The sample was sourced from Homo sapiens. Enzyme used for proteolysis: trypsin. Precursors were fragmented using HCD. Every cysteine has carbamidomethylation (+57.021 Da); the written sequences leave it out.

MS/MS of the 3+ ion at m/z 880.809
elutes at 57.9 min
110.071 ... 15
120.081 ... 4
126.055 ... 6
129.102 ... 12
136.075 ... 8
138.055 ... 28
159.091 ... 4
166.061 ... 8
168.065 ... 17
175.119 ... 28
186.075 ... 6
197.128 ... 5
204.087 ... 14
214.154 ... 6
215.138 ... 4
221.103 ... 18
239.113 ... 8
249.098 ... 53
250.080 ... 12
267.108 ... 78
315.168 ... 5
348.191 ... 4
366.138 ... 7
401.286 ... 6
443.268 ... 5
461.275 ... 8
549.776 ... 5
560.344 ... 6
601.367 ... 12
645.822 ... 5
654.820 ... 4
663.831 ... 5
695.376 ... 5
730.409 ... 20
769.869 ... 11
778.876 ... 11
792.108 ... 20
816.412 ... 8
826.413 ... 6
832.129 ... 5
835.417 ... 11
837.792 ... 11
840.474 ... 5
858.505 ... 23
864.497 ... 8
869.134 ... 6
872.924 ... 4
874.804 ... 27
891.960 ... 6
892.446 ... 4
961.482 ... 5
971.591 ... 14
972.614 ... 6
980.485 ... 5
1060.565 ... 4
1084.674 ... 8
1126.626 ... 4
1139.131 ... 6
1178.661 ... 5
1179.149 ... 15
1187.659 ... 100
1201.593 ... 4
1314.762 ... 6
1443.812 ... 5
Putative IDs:
1. EHPNLVRDHVETELLKEAELIR [99%]
Formula: C115H190N34O37; Calculated mass: 2639.4031 Da; Share of listed intensity explained: 67%
Fragment matches: 175.119 is y1 +R; 401.286 is y3 +LI; 601.367 is y5 +AE; 730.409 is y6 +E; 858.505 is y7 +K; 971.591 is y8 +L; 1084.674 is y9 +L; 1314.762 is y11 +TE; 1443.812 is y12 +E; 840.474 is y14++ +HV; 1139.131 is y19++; 1187.659 is y20++ +P; 792.108 is y20+++; 837.792 is y21+++ +H; 267.108 is b2 +EH; 961.482 is b8; 549.776 is b9++ +H; 663.831 is b11++ +VE; 778.876 is b13++ +TE; 835.417 is b14++ +L; 891.960 is b15++ +L; 1178.661 is y20-H2O++; 1179.149 is y20-NH3++; 249.098 is b2-H2O; 654.820 is b11-H2O++; 769.869 is b13-H2O++; 826.413 is b14-H2O++; 239.113 is a2; 874.804 is prec-H2O+++; 110.071 is Imm-H